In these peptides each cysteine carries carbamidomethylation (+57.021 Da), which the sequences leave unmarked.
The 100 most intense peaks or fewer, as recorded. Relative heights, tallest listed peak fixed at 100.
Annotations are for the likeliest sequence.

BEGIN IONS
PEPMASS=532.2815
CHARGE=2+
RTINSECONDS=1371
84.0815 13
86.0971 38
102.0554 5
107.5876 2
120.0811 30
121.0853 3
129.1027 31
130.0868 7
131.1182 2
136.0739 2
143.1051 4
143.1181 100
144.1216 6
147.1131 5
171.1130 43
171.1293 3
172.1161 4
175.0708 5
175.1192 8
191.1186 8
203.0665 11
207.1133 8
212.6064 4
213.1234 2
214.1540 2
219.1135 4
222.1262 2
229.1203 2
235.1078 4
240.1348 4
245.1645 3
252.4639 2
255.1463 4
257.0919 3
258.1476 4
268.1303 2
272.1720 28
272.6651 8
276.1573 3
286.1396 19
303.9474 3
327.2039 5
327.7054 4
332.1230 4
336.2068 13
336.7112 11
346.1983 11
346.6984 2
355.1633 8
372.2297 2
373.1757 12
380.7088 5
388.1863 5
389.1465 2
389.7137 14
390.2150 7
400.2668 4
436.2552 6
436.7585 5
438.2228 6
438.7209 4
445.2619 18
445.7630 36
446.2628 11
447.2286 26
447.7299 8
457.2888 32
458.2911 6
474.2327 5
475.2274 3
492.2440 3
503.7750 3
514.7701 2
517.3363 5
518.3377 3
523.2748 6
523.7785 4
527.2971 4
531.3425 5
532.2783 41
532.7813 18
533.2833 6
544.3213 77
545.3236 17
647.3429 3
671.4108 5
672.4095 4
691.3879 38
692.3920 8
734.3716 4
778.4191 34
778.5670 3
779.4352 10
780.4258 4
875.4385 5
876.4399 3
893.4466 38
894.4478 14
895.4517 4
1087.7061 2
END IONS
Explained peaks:
- imm. K-NH3, 84.08
- imm. L/I, 86.10
- imm. F, 120.08
- imm. F M+1, 121.09
- a2, 143.12
- a2 M+1, 144.12
- b2, 171.11
- b2 M+1, 172.12
- int. DS-CO, 175.07
- y1, 175.12
- int. DS, 203.07
- int. SF-CO, 207.11
- int. LD, 229.12
- int. SF, 235.11
- y2-NH3, 255.15
- a3, 258.15
- b3-H2O, 268.13
- y2, 272.17
- y5++, 272.67
- b3, 286.14
- y6++, 346.20
- y6++ M+1, 346.70
- b4-H2O, 355.16
- b4, 373.18
- y7-H2O++, 380.71
- b8-NH3++, 388.19
- y7++, 389.71
- y7++ M+1, 390.22
- y3, 400.27
- y8-H2O++, 438.22
- y8-H2O++ M+1, 438.72
- y8++, 447.23
- y8++ M+1, 447.73
- y4, 457.29
- y4 M+1, 458.29
- y9++, 503.78
- precursor-H2O++, 523.27
- precursor-H2O++ M+1, 523.78
- y5-NH3, 527.30
- precursor++, 532.28
- precursor++ M+1, 532.78
- precursor++ M+2, 533.28
- y5, 544.32
- y5 M+1, 545.32
- y6, 691.39
- y6 M+1, 692.39
- y7, 778.42
- y8-H2O, 875.44
- y8-H2O M+1, 876.44
- y8, 893.45
- y8 M+1, 894.45
- y8 M+2, 895.45
Sequence: GLDSFSGKPR
Probability: 99%
Close rivals: none in contention
Modified residues: none
Calculated mass: 1062.5458 Da
Precursor mass error: +2.5 ppm
Cleavages seen: 9 of 9
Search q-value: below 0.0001
Protein: Ryanodine receptor 1 (Ryr1, E9PZQ0)
Protein positions: 418-427
Protein's organism: Mus musculus
Neutral mass: 1062.548 Da
Stretches of unproven order: none

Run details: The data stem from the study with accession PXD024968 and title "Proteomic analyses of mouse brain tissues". Species: Mus musculus. The study examines brain proteome changes in a creatine transporter (Slc6a8) knockout mouse model of creatine transporter deficiency and the effect of intranasal dodecyl creatine ester treatment. Label-free proteomics was done on cortex, hippocampus, cerebellum, brain stem and muscle from wild-type, vehicle-treated knockout and treated knockout mice (8 per group). This run set holds vehicle-treated knockout and wild-type mice. The protease used was trypsin. The measurements used Q Exactive HF as the mass spectrometer and HCD for fragmentation.